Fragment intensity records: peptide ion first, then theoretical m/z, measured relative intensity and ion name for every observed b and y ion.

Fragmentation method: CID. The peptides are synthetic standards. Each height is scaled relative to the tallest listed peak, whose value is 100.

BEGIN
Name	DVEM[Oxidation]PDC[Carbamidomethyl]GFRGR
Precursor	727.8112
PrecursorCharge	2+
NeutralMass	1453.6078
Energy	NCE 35
idx,质荷比,相对强度 %,归属
1,215.103,2,b(2)+
2,232.140,2,y(2)+
3,344.145,4,b(3)+
4,376.685,57,y(6)++
5,388.242,1,y(3)+
6,434.198,2,y(7)++
7,482.725,8,y(8)++
8,491.181,21,b(4)+
9,535.310,1,y(4)+
10,556.242,26,y(9)++
11,592.331,3,y(5)+
12,612.245,44,b(10)++
13,620.763,3,y(10)++
14,670.298,100,y(11)++
15,703.260,14,b(6)+
16,752.362,80,y(6)+
17,863.291,1,b(7)+
18,867.389,1,y(7)+
19,920.312,1,b(8)+
20,964.442,3,y(8)+
21,1067.381,1,b(9)+
22,1111.477,1,y(9)+
23,1223.482,3,b(10)+
24,1240.520,1,y(10)+
25,1280.503,1,b(11)+
26,1339.588,1,y(11)+
END

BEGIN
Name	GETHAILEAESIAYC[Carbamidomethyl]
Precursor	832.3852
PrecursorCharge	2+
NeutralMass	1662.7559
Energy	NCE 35
idx,质荷比,相对强度 %,归属
1,288.119,1,b(3)+
2,342.112,50,y(2)+
3,413.149,43,y(3)+
4,425.178,1,b(4)+
5,426.217,1,b(8)++
6,461.735,1,b(9)++
7,496.215,5,b(5)+
8,526.233,7,y(4)+
9,526.256,7,b(10)++
10,569.772,4,b(11)++
11,609.299,20,b(6)+
12,613.265,17,y(5)+
13,661.833,28,b(13)++
14,688.829,1,y(12)++
15,722.383,24,b(7)+
16,739.353,3,y(13)++
17,742.308,13,y(6)+
18,743.365,48,b(14)++
19,803.875,1,y(14)++
20,813.345,22,y(7)+
21,851.426,28,b(8)+
22,922.463,21,b(9)+
23,942.387,14,y(8)+
24,1051.505,41,b(10)+
25,1055.471,17,y(9)+
26,1138.537,15,b(11)+
27,1168.555,2,y(10)+
28,1239.593,1,y(11)+
29,1251.622,56,b(12)+
30,1322.659,100,b(13)+
31,1376.651,1,y(12)+
32,1477.699,1,y(13)+
33,1485.722,36,b(14)+
END

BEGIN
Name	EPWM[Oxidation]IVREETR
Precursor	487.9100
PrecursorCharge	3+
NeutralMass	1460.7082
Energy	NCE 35
idx,质荷比,相对强度 %,归属
1,175.119,1,y(1)+
2,203.108,1,y(3)++
3,227.103,3,b(2)+
4,267.630,1,y(4)++
5,276.167,11,y(2)+
6,345.680,100,y(5)++
7,395.214,62,y(6)++
8,405.209,5,y(3)+
9,413.182,56,b(3)+
10,451.756,31,y(7)++
11,525.274,30,y(8)++
12,529.260,1,b(8)++
13,534.252,12,y(4)+
14,560.217,1,b(4)+
15,593.782,2,b(9)++
16,618.314,33,y(9)++
17,666.840,2,y(10)++
18,690.353,1,y(5)+
19,772.370,1,b(6)+
20,789.421,1,y(6)+
21,1186.556,1,b(9)+
END

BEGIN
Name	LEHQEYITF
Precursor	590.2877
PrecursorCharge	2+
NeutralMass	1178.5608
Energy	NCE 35
idx,质荷比,相对强度 %,归属
1,166.086,1,y(1)+
2,243.134,1,b(2)+
3,267.134,62,y(2)+
4,380.193,7,b(3)+
5,380.218,7,y(3)+
6,400.682,1,b(6)++
7,457.224,4,b(7)++
8,469.224,1,y(7)++
9,507.748,72,b(8)++
10,508.251,72,b(4)+
11,533.746,6,y(8)++
12,543.281,5,y(4)+
13,637.294,9,b(5)+
14,672.324,1,y(5)+
15,800.357,14,b(6)+
16,800.383,14,y(6)+
17,913.441,100,b(7)+
18,937.441,1,y(7)+
19,1014.489,32,b(8)+
END

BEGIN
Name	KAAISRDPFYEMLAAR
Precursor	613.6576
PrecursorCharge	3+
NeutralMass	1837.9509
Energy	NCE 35
idx,质荷比,相对强度 %,归属
1,175.119,1,y(1)+
2,200.139,1,b(2)+
3,236.150,1,b(5)++
4,246.156,1,y(2)+
5,271.176,1,b(3)+
6,281.163,1,y(5)++
7,314.200,1,b(6)++
8,317.193,3,y(3)+
9,345.684,1,y(6)++
10,371.714,8,b(7)++
11,384.261,1,b(4)+
12,420.240,1,b(8)++
13,427.215,2,y(7)++
14,430.277,7,y(4)+
15,471.293,3,b(5)+
16,493.775,4,b(9)++
17,549.276,14,y(9)++
18,561.318,12,y(5)+
19,575.306,4,b(10)++
20,627.394,2,b(6)+
21,639.828,6,b(11)++
22,690.360,9,y(6)+
23,705.348,4,b(12)++
24,728.356,17,y(12)++
25,742.421,10,b(7)+
26,761.890,4,b(13)++
27,784.898,17,y(13)++
28,797.408,4,b(14)++
29,820.417,60,y(14)++
30,832.927,1,b(15)++
31,839.473,1,b(8)+
32,853.424,9,y(7)+
33,855.935,100,y(15)++
34,986.542,2,b(9)+
35,1000.492,1,y(8)+
36,1097.545,10,y(9)+
37,1149.605,1,b(10)+
38,1212.572,1,y(10)+
39,1278.648,1,b(11)+
40,1409.688,1,b(12)+
END

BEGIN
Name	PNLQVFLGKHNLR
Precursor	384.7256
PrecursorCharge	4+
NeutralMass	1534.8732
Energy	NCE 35
idx,质荷比,相对强度 %,归属
1,175.119,9,y(1)+
2,180.440,1,y(4)+++
3,212.103,4,b(2)+
4,223.138,1,y(5)+++
5,242.145,3,y(6)+++
6,270.156,6,y(4)++
7,279.840,10,y(7)+++
8,288.203,3,y(2)+
9,325.187,6,b(3)+
10,328.863,45,y(8)+++
11,334.204,5,y(5)++
12,361.886,11,y(9)+++
13,362.714,57,y(6)++
14,378.885,4,b(10)+++
15,402.246,5,y(3)+
16,404.572,1,y(10)+++
17,419.256,100,y(7)++
18,442.266,8,y(11)+++
19,453.246,35,b(4)+
20,454.594,14,b(12)+++
21,480.281,6,y(12)+++
22,492.791,75,y(8)++
23,499.295,2,b(9)++
24,539.305,10,y(4)+
25,542.325,19,y(9)++
26,552.314,44,b(5)+
27,606.354,1,y(10)++
28,667.400,1,y(5)+
29,681.388,1,b(12)++
30,699.382,10,b(6)+
31,724.421,1,y(6)+
32,812.466,1,b(7)+
33,837.505,1,y(7)+
34,869.488,1,b(8)+
35,997.583,1,b(9)+
36,1083.642,1,y(9)+
END

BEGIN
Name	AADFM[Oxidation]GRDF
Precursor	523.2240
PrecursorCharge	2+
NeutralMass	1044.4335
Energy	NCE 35
idx,质荷比,相对强度 %,归属
1,143.081,1,b(2)+
2,166.086,8,y(1)+
3,258.108,31,b(3)+
4,281.113,17,y(2)+
5,321.139,3,y(5)++
6,383.171,1,b(7)++
7,394.673,22,y(6)++
8,405.177,14,b(4)+
9,437.214,7,y(3)+
10,440.685,38,b(8)++
11,452.187,100,y(7)++
12,487.705,35,y(8)++
13,494.236,95,y(4)+
14,552.212,34,b(5)+
15,609.234,2,b(6)+
16,641.271,68,y(5)+
17,765.335,25,b(7)+
18,788.340,48,y(6)+
19,880.362,19,b(8)+
20,903.367,70,y(7)+
21,974.404,3,y(8)+
END

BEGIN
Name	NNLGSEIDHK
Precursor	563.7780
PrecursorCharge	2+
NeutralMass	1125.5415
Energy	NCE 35
idx,质荷比,相对强度 %,归属
1,229.093,29,b(2)+
2,284.172,12,y(2)+
3,321.166,1,y(5)++
4,342.177,30,b(3)+
5,393.193,1,y(7)++
6,399.199,9,y(3)+
7,449.735,8,y(8)++
8,486.231,1,b(5)+
9,506.757,14,y(9)++
10,512.283,16,y(4)+
11,615.273,2,b(6)+
12,641.325,6,y(5)+
13,728.357,15,y(6)+
14,785.379,100,y(7)+
15,843.384,8,b(8)+
16,898.463,34,y(8)+
17,980.443,6,b(9)+
18,1012.506,1,y(9)+
END

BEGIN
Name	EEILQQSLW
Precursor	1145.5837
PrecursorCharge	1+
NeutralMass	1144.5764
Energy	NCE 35
idx,质荷比,相对强度 %,归属
1,372.177,5,b(3)+
2,405.213,1,y(3)+
3,485.261,3,b(4)+
4,533.272,7,y(4)+
5,613.319,7,b(5)+
6,661.330,9,y(5)+
7,741.378,17,b(6)+
8,774.414,8,y(6)+
9,828.410,26,b(7)+
10,887.499,5,y(7)+
11,941.494,100,b(8)+
12,1016.541,1,y(8)+
END

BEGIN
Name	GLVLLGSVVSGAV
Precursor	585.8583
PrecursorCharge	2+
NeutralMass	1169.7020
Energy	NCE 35
idx,质荷比,相对强度 %,归属
1,171.113,2,b(2)+
2,189.123,1,y(2)+
3,246.145,2,y(3)+
4,270.181,16,b(3)+
5,333.177,16,y(4)+
6,383.265,23,b(4)+
7,432.245,17,y(5)+
8,496.349,93,b(5)+
9,531.314,32,y(6)+
10,553.371,14,b(6)+
11,618.346,10,y(7)+
12,640.403,33,b(7)+
13,675.367,100,y(8)+
14,739.471,13,b(8)+
15,788.451,41,y(9)+
16,838.540,34,b(9)+
17,901.535,14,y(10)+
18,925.572,10,b(10)+
19,982.593,2,b(11)+
20,1000.604,1,y(11)+
21,1053.630,34,b(12)+
END

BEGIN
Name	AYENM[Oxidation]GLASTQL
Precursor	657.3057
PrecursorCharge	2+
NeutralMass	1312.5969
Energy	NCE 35
idx,质荷比,相对强度 %,归属
1,235.108,5,b(2)+
2,260.160,15,y(2)+
3,361.208,15,y(3)+
4,364.150,9,b(3)+
5,448.240,60,y(4)+
6,478.193,25,b(4)+
7,519.277,98,y(5)+
8,625.229,54,b(5)+
9,632.361,6,y(6)+
10,682.250,4,b(6)+
11,689.383,29,y(7)+
12,795.334,93,b(7)+
13,836.418,13,y(8)+
14,866.371,100,b(8)+
15,950.461,22,y(9)+
16,953.403,38,b(9)+
17,1054.451,18,b(10)+
18,1079.504,1,y(10)+
19,1182.510,26,b(11)+
END